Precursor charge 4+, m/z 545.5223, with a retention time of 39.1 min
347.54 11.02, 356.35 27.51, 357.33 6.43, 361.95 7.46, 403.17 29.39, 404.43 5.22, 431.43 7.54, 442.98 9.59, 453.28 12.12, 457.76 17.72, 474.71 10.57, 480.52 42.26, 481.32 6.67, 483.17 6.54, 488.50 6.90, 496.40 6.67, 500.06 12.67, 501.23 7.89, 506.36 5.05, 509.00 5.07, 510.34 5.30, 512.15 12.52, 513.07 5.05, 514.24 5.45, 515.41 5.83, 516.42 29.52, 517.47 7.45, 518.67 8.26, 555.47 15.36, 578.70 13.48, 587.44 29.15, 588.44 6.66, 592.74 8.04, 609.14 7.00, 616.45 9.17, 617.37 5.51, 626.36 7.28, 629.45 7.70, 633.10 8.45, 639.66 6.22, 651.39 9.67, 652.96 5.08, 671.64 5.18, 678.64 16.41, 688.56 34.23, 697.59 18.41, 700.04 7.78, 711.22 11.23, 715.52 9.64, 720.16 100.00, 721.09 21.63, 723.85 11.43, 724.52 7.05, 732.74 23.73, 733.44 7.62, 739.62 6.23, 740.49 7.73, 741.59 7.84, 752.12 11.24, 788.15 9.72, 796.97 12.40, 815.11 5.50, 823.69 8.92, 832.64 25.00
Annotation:
- y3, 403.17
- y4, 516.42
- y5, 587.44
- y6, 715.52
- y9++, 515.41
- y13++, 740.49
- b13++, 732.74
- b14++, 796.97
- b15++, 832.64
- y4 isotope, 517.47
- y5 isotope, 588.44
Best match: EAEKLESEHPDQAQAILS(fo)R
Confidence in the match: highly likely
Modifications: formylation on S18; Calculated monoisotopic mass: 2178.0553 Da; Precursor mass error: +2.2 ppm; Share of listed intensity explained: 22%; Cleavages seen: 6 of 18; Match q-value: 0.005; Neutral mass: 2178.060 Da; Order taken from the database: E1-E6, S7-P10, D11-A13, L17-R19

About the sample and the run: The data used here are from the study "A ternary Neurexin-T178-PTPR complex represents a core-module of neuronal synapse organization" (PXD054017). Organisms in this study: Mus musculus and Rattus norvegicus. Conditions of this sample: material: brain membrane fraction; treatment: control IgG affinity purification; method: Orbitrap Elite, CID top10. The protease used was trypsin. Precursor fragmentation: CID. Low-resolution MS/MS; allow 0.5 m/z on fragment masses.